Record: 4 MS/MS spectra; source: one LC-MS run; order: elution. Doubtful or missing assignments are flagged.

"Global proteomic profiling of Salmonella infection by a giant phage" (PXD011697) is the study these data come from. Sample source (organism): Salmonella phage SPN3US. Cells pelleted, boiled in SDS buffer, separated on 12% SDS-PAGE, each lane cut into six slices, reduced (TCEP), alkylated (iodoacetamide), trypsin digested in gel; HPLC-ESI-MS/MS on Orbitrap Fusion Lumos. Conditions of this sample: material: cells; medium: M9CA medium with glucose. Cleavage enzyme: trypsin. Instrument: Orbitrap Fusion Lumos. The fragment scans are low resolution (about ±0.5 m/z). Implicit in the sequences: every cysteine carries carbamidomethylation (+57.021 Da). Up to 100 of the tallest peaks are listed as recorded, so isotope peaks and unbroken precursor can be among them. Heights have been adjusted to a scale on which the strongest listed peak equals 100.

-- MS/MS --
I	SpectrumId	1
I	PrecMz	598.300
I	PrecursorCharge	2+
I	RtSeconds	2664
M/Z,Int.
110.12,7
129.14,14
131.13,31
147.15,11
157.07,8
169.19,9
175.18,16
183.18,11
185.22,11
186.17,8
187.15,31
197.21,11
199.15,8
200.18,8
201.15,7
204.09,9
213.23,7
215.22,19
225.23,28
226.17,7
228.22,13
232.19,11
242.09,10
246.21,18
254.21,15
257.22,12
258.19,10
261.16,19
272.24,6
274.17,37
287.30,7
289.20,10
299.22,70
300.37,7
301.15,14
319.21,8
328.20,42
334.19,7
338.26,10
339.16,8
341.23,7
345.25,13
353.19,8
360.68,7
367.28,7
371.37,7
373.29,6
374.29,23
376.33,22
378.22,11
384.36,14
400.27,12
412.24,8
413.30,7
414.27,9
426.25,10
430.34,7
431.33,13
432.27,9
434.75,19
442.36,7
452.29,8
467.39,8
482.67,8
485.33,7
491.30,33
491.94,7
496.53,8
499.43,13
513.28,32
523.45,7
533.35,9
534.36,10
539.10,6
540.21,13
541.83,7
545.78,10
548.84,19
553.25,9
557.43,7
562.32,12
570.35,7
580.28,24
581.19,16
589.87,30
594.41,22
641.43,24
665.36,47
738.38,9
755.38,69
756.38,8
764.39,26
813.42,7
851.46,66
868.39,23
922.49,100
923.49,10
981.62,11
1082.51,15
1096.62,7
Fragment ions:
y1+	175.18
y3+	431.33
y4+	594.41
y5+	665.36
y6+	764.39
y7+	851.46
y7++	426.25
y8+	922.49
y9+	1082.51
y9++	541.83
b2+	274.17
b3+	345.25
b5-H2O+	513.28
a2+	246.21
y3-NH3+ or b4-H2O+	414.27
y8+ M+1	923.49
Interpretation: ICASVAYQQR
Estimated confidence: firm, 99%
Lower-ranked matches: nothing close
Order not shown by the fragments: none

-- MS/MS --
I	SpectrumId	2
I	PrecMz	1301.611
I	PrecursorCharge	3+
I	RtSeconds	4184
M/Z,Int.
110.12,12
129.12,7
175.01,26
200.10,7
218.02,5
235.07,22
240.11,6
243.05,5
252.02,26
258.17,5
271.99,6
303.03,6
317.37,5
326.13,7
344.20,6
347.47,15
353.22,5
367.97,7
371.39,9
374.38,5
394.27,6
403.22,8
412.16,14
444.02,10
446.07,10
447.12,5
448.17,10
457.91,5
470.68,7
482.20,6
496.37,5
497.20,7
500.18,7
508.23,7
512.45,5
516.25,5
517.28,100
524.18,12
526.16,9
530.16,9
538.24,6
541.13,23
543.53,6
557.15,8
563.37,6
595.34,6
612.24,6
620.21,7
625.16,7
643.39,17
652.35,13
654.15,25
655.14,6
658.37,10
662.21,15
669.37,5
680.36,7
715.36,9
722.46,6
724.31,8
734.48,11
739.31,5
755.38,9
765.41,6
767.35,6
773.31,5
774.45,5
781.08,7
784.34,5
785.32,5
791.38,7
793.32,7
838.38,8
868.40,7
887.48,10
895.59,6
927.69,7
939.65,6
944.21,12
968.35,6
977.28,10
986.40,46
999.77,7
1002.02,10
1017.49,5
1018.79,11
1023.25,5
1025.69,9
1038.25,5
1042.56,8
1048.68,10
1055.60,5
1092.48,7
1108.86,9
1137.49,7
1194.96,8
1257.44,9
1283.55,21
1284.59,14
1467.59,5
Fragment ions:
y4+	448.17
y6+	662.21
y7+	791.38
y10+	1048.68
y16++	887.48
y17++	944.21
b2+	252.02
b3+	412.16
b4+	541.13
b5+	654.15
b6+	767.35
b10+	1137.49
b19+++	734.48
y1-H2O+	129.12
y2-H2O+	258.17
y7-H2O+	773.31
y12-NH3+	1283.55
y18-NH3++	986.40
b2-NH3+	235.07
b4-NH3+	524.18
b11-NH3+	1257.44
imm H	110.12
b5+ M+1	655.14
y12-NH3+ M+1	1284.59
Interpretation: NHCEILQGNAHFIDEHTLALECHDGTVETLTAEK
Estimated confidence: good, 90%
Lower-ranked matches: nothing close
Order not shown by the fragments: N1-H2, Q7-A10, H11-T17, L20-D24, G25-V27, T29-L30, T31-K34

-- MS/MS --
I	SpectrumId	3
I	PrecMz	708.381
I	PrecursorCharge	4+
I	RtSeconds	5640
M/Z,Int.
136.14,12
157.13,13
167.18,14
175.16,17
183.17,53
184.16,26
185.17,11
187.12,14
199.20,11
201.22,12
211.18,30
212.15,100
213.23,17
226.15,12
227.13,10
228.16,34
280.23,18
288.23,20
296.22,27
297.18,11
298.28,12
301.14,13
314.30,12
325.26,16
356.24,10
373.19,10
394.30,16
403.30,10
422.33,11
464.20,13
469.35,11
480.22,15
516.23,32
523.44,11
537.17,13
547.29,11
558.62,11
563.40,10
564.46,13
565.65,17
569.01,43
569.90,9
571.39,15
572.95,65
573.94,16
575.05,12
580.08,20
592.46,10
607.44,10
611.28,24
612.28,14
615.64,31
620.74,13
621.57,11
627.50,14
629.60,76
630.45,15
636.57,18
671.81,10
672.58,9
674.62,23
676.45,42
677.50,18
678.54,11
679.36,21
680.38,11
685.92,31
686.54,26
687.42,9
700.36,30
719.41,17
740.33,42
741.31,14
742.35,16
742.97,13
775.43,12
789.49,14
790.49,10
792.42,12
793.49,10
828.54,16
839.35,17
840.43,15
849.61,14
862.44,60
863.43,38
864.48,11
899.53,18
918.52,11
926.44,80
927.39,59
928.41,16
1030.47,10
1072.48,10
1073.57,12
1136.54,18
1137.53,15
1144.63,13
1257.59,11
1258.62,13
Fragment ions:
y1+	175.16
y4+	480.22
y5+	611.28
y6+	740.33
y7+	839.35
y8+	926.44
y10+	1136.54
y10++	569.01
b2+	228.16
b3+	356.24
b4+	469.35
b6+	719.41
b10+	1073.57
b11+	1144.63
b11++	572.95
b12+	1257.59
b12++	629.60
b13++	685.92
y1-H2O+	157.13
b2-NH3+	211.18
y6+ M+1	741.31
y8+ M+1	927.39
y10+ M+1	1137.53
Interpretation: VQQLIHPGAEALLLPNPISVEMSAM[Oxidation]R
Estimated confidence: tentative, 60%
Lower-ranked matches: VQQLIHPGAEALLLPNPISVEM[Oxidation]SAMR [tentative, 40%]
These differ only in where the modification sits.

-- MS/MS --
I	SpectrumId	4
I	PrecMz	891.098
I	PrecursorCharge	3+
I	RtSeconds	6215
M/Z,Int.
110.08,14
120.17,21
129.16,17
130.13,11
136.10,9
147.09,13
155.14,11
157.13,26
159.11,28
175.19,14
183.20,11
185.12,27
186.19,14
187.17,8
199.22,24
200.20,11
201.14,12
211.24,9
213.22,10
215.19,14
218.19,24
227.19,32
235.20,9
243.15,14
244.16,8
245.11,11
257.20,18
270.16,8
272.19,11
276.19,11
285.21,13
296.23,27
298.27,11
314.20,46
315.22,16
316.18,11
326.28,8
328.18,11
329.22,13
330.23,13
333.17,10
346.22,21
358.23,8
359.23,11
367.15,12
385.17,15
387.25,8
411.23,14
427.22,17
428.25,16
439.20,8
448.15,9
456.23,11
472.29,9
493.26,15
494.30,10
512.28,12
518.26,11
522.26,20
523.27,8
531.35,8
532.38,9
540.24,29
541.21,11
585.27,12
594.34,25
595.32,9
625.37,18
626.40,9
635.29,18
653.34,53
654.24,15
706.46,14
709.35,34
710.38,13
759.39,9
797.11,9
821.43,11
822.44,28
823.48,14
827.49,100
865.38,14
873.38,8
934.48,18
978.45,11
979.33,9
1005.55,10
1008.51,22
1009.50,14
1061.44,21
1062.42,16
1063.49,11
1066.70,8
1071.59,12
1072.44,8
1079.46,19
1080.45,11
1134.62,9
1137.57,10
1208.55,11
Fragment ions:
y1+	147.09
y2+	218.19
y3+	346.22
y4+	493.26
y5+	594.34
y6+	709.35
y7+	822.44
y8+	1008.51
y9+	1137.57
y10+	1208.55
y14++	797.11
y19++	1066.70
b2+	243.15
b4+	540.24
b7+	865.38
b8+	978.45
b9+	1079.46
y2-NH3+	201.14
y3-H2O+	328.18
y3-NH3+	329.22
b3-H2O+	385.17
b4-H2O+	522.26
b5-H2O+	635.29
a2+	215.19
b5+ or b11++	653.34
imm H	110.08
imm F	120.17
imm W	159.11
b4-H2O+ M+1	523.27
b4+ M+1	541.21
y5+ M+1	595.32
y6+ M+1	710.38
y7+ M+1	823.48
y8+ M+1	1009.50
b9+ M+1	1080.45
Interpretation: ELCHLPDLTPESAAEWLDTFQAK
Estimated confidence: firm, 99%
Lower-ranked matches: nothing close
Order not shown by the fragments: E1-L2, C3-H4, L5-D7, P10-A13